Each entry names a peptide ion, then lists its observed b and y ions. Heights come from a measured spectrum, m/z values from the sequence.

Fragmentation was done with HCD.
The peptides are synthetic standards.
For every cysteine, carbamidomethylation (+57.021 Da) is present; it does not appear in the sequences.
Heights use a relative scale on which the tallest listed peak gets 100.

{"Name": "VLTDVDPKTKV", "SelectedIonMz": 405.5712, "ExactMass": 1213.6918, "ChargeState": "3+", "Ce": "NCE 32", "masses": [118.086, 213.160, 246.181, 286.692, 314.207, 344.205, 347.229, 393.740, 429.234, 451.253, 475.324, 501.777, 572.377, 687.404, 786.472, 901.499, 1002.547], "heights": [6, 19, 11, 51, 2, 2, 23, 3, 3, 5, 19, 6, 100, 16, 12, 14, 6], "annotation": ["y1", "b2", "y2", "y5++", "b3", "y6++", "y3", "y7++", "b4", "y8++", "y4", "y9++", "y5", "y6", "y7", "y8", "y9"]}

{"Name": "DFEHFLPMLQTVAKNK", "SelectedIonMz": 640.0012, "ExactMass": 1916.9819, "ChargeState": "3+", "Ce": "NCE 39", "masses": [147.113, 261.156, 263.103, 389.251, 395.182, 443.708, 460.288, 529.204, 559.356, 565.324, 660.404, 676.273, 788.462, 789.357, 886.409, 901.547, 1017.450, 1129.640, 1130.534], "heights": [22, 44, 8, 21, 5, 13, 44, 49, 18, 6, 35, 79, 12, 100, 10, 8, 25, 3, 3], "annotation": ["y1", "y2", "b2", "y3", "b6++", "b7++", "y4", "b4", "y5", "y10++", "y6", "b5", "y7", "b6", "b7", "y8", "b8", "y10", "b9"]}

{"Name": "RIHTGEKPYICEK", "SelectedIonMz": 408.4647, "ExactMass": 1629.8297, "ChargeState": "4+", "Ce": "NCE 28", "masses": [147.113, 204.129, 218.597, 254.653, 270.192, 276.155, 307.175, 347.685, 361.530, 399.224, 405.197, 407.251, 411.733, 436.186, 452.568, 454.555, 460.259, 469.244, 495.582, 508.299, 533.766, 541.791, 549.270, 562.276, 565.320, 598.333, 612.800, 678.348, 694.363, 712.333, 809.386, 822.458, 937.481], "heights": [43, 81, 4, 24, 56, 15, 8, 10, 9, 11, 49, 92, 29, 100, 5, 7, 6, 20, 34, 9, 9, 21, 96, 68, 7, 19, 84, 13, 30, 50, 96, 7, 5], "annotation": ["y1", "b3++", "y3++", "b4++", "b2", "y2", "b8+++", "b6++", "b9+++", "b10+++", "y6++", "b3", "b7++", "y3", "b11+++", "y11+++", "b8++", "y7++", "b12+++", "b4", "y8++", "b9++", "y4", "y9++", "b5", "b10++", "y10++", "b11++", "b6", "y5", "y6", "b7", "y7"]}

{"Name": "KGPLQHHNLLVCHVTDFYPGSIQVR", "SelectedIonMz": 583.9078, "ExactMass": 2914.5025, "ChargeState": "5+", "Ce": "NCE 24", "masses": [175.119, 201.627, 258.169, 274.187, 301.685, 378.722, 380.221, 399.722, 402.246, 456.744, 460.253, 512.273, 513.286, 515.330, 545.296, 569.828, 578.979, 602.362, 617.321, 619.362, 659.383, 661.378, 666.344, 691.359, 699.377, 706.698, 720.698, 756.436, 767.907, 772.057, 798.437, 801.067, 817.441, 867.965, 925.478, 999.012, 1066.568, 1080.544], "heights": [3, 1, 3, 5, 2, 100, 1, 3, 27, 5, 2, 3, 5, 12, 5, 4, 5, 21, 100, 2, 40, 4, 68, 1, 1, 1, 13, 52, 5, 4, 1, 1, 3, 1, 16, 40, 1, 10], "annotation": ["y1", "y3++", "y4++", "y2", "y5++", "y7++", "b10+++", "b7++", "y3", "b8++", "y8++", "b13+++", "b9++", "y4", "b14+++", "b10++", "b15+++", "y5", "b16+++", "b11++", "y6", "b6", "b17+++", "y12++", "b12++", "y18+++", "b18+++", "y7", "b13++", "b20+++", "b7", "b21+++", "b14++", "b15++", "b16++", "b17++", "y9", "b18++"]}

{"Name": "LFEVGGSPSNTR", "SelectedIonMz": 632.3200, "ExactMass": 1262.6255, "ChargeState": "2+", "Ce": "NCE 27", "masses": [175.119, 261.160, 276.167, 331.167, 388.188, 390.202, 390.210, 437.723, 477.242, 489.271, 502.244, 546.292, 574.294, 575.778, 603.314, 661.326, 690.346, 718.348, 775.369, 874.430, 874.438, 1003.480, 1150.549], "heights": [1, 46, 1, 1, 1, 47, 47, 3, 1, 8, 3, 2, 32, 3, 1, 8, 2, 24, 100, 46, 46, 37, 2], "annotation": ["y1", "b2", "y2", "y6++", "y8++", "b3", "y3", "y9++", "y4", "b4", "y10++", "b5", "y5", "y11++", "b6", "y6", "b7", "y7", "y8", "b9", "y9", "y10", "y11"]}

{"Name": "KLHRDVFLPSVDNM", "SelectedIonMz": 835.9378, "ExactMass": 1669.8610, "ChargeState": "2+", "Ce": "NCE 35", "masses": [150.058, 242.186, 264.101, 379.128, 379.245, 448.759, 478.197, 505.301, 535.346, 553.827, 597.343, 646.877, 650.373, 662.281, 704.391, 749.442, 761.412, 775.365, 896.510, 1009.594, 1193.679, 1407.774], "heights": [6, 4, 15, 4, 4, 15, 4, 42, 6, 12, 12, 3, 17, 36, 7, 14, 3, 3, 42, 100, 6, 7], "annotation": ["y1", "b2", "y2", "y3", "b3", "b7++", "y4", "b8++", "b4", "b9++", "b10++", "b11++", "b5", "y6", "b12++", "b6", "b13++", "y7", "b7", "b8", "b10", "b12"]}

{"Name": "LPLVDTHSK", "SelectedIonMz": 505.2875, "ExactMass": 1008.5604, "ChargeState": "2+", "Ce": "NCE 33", "masses": [147.113, 211.144, 234.145, 324.228, 343.677, 371.204, 388.719, 400.219, 423.297, 432.235, 448.745, 472.251, 587.278, 639.371, 686.347, 776.430, 799.431, 863.462, 896.484], "heights": [5, 45, 11, 5, 1, 10, 1, 3, 1, 1, 100, 21, 28, 1, 73, 1, 60, 1, 23], "annotation": ["y1", "b2", "y2", "b3", "y6++", "y3", "b7++", "y7++", "b4", "b8++", "y8++", "y4", "y5", "b6", "y6", "b7", "y7", "b8", "y8"]}

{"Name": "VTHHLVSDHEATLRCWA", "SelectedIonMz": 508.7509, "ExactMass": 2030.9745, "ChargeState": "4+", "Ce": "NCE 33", "masses": [201.123, 338.182, 385.856, 409.535, 436.165, 445.230, 475.241, 513.759, 565.607, 572.272, 578.281, 586.290, 588.325, 592.266, 611.293, 613.799, 644.976, 664.323, 673.301, 705.350, 722.836, 779.378, 806.398, 847.907, 877.435, 889.453, 1006.477], "heights": [38, 13, 35, 8, 9, 21, 48, 43, 28, 41, 27, 24, 27, 34, 61, 13, 72, 14, 27, 44, 23, 45, 85, 94, 100, 20, 35], "annotation": ["b2", "b3", "b10+++", "b11+++", "y3", "b8++", "b4", "b9++", "y14+++", "y9++", "b10++", "b15+++", "b5", "y4", "y15+++", "b11++", "y16+++", "b12++", "y11++", "y5", "y12++", "y13++", "y6", "y14++", "y7", "b8", "y8"]}